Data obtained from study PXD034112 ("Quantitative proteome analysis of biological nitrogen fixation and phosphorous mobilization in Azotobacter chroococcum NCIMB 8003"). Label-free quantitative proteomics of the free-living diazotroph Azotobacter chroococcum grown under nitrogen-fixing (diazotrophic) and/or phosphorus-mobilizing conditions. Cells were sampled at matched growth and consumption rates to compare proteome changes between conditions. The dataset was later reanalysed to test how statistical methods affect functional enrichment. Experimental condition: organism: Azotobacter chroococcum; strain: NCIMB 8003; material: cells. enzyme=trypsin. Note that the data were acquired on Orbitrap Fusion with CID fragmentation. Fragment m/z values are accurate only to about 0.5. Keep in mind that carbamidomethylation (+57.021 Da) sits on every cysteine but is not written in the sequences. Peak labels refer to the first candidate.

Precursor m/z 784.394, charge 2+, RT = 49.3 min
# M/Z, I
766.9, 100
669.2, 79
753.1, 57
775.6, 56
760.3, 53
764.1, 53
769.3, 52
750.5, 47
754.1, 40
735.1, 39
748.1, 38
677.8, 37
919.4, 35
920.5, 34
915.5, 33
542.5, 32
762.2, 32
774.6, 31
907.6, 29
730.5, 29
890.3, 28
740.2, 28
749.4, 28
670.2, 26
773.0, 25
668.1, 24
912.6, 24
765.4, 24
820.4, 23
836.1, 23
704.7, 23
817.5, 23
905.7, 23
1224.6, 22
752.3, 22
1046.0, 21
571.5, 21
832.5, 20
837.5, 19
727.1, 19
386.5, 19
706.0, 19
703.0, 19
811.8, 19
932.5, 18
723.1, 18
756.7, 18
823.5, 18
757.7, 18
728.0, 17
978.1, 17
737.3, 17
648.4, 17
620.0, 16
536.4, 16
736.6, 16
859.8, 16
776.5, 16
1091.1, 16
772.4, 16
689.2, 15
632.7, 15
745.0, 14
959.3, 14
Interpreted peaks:
* 536.4 = y4
* 820.4 = y7 +GQV
* 907.6 = y8 +S
* 1224.6 = y11 +TDT
* 677.8 = y12++ +E
* 748.1 = b7
* 915.5 = b9-H2O
* 775.6 = prec-H2O++
Assignment: TLETDTSGQVFVDR, very likely
Explained intensity: 14%
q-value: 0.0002
Precursor neutral mass: 1566.773 Da
Stretches of unproven order: T1-L2, T4-T6, G8-V10, F11-R14